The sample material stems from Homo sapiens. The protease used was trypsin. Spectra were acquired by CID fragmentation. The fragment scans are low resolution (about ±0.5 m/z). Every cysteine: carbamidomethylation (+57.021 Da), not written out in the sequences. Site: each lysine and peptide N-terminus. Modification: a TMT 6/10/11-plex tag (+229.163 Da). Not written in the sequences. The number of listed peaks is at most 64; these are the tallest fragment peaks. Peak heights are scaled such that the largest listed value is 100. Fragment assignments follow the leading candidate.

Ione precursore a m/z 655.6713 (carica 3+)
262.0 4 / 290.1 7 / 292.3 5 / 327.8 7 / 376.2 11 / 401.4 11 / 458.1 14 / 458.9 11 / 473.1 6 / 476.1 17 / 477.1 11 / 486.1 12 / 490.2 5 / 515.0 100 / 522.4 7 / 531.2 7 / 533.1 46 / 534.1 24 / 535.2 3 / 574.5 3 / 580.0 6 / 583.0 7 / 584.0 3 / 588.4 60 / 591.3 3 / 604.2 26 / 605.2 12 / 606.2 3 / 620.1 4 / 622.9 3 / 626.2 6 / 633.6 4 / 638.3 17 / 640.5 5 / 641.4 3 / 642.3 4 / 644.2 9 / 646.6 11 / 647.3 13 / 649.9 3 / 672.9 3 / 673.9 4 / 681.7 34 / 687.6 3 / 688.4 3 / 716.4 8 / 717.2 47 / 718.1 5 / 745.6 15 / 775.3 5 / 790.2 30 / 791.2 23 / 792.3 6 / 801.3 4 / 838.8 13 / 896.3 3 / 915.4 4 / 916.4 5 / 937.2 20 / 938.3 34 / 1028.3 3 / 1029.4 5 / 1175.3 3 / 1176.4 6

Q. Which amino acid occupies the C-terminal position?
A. Arginine, symbol R.

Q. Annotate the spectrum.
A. 290.1 [y2] | 476.1 [y3] | 533.1 [y4] | 604.2 [y5] | 790.2 [y6] | 937.2 [y7] | 486.1 [b3] | 801.3 [b6] | 915.4 [b7] | 515.0 [b8++] | 588.4 [b9++] | 681.7 [b10++] | 717.2 [b11++] | 745.6 [b12++] | 838.8 [b13++] | 647.3 [y10-H2O++] | 626.2 [a5] | 458.1 [a3 or b7++] | 605.2 [y5 isotope]

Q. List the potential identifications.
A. AANPAFNLFWAGWDR
Probability correct: 0.99